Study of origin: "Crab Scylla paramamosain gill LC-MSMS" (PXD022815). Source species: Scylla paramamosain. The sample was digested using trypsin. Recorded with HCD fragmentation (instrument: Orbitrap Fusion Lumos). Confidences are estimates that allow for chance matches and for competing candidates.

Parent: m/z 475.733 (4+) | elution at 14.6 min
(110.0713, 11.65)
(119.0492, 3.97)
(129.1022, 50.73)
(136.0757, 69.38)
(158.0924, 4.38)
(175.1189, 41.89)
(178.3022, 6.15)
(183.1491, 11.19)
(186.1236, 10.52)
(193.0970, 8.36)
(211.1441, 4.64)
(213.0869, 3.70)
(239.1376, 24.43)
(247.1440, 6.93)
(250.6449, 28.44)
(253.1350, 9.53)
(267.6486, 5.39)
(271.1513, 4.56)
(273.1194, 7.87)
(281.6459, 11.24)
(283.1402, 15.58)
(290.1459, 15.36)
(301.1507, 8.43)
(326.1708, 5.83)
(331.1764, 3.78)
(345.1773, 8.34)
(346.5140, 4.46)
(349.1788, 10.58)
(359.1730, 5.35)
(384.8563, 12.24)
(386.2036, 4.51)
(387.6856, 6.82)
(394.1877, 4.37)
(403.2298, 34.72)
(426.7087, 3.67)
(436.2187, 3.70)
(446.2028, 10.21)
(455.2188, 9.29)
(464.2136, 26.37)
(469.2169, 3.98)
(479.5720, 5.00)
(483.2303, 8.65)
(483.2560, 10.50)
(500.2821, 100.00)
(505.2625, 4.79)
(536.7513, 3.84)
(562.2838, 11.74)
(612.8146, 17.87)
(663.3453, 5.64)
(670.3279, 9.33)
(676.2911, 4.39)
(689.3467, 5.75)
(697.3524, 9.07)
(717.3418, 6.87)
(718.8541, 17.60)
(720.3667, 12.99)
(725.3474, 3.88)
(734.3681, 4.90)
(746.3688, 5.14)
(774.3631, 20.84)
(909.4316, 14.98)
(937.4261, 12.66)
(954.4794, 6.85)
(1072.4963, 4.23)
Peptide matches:
1) DGKYPDNRPHGYPLDR: high
Share of listed intensity explained: 65% | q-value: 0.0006 | Cleavage: one end was not made by the enzyme
Identified fragments:
110.0713 immonium H
136.0757 immonium Y
158.0924 y1-NH3
175.1189 y1
183.1491 PL-CO internal
186.1236 GK internal
211.1441 PL internal
213.0869 PD internal
250.6449 y4(2+)
271.1513 NR internal
273.1194 y2-NH3
283.1402 b3-H2O
290.1459 y2
301.1507 b3
326.1708 PLD internal
386.2036 y3-NH3
394.1877 b10(3+)
403.2298 y3
436.2187 a4
446.2028 b4-H2O
464.2136 b4
479.5720 y12(3+)
483.2303 PDNR internal
483.2560 y4-NH3
500.2821 y4
505.2625 NRPH internal
612.8146 y10(2+)
663.3453 y5
670.3279 y11(2+)
676.2911 b6
717.3418 PDNRPH internal
718.8541 y12(2+)
720.3667 y6
954.4794 y8